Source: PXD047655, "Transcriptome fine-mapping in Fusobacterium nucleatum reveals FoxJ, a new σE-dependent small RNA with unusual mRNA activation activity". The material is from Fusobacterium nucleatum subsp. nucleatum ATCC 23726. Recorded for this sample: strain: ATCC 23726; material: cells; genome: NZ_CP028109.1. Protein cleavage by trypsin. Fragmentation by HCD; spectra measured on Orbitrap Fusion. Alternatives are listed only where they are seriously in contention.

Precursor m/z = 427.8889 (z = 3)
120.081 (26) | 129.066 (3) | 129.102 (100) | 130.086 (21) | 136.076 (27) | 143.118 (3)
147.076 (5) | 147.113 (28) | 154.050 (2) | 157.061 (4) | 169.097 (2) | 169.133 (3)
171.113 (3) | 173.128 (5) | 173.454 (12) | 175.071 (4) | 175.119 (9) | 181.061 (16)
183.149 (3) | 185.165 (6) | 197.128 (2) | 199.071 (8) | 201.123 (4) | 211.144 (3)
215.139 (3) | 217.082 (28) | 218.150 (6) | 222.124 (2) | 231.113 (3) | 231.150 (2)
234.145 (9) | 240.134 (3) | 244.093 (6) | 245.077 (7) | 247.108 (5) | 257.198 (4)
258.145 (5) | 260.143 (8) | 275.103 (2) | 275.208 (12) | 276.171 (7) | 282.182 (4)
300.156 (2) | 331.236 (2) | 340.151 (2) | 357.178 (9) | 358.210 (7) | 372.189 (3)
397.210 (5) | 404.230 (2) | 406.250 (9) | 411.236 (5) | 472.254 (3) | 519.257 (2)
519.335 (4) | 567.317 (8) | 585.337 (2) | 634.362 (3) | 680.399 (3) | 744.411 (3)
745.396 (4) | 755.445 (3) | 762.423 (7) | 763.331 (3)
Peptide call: DEFKQDLMKK [99%]
Molecular formula: C56H92N14O18S
Monoisotopic mass: 1280.6435 Da
Cleavages seen: 7 of 9
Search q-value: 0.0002
From protein: UDP-N-acetylglucosamine 4,6-dehydratase (pseB, D5RFG3)
Location: 39-48
Taxon: Fusobacterium nucleatum
Interpreted peaks: 120.081 = F immonium | 129.102 = y1-H2O | 130.086 = y1-NH3 | 147.113 = y1 | 217.082 = a2 | 245.077 = b2 | 257.198 = y2-H2O | 275.208 = y2 | 357.178 = internal QDL | 372.189 = internal KQD | 404.230 = internal FKQ | 406.250 = y3 | 519.257 = internal FKQD | 519.335 = y4 | 634.362 = y5 | 744.411 = y6-H2O | 745.396 = y6-NH3 | 762.423 = y6 | 763.331 = b6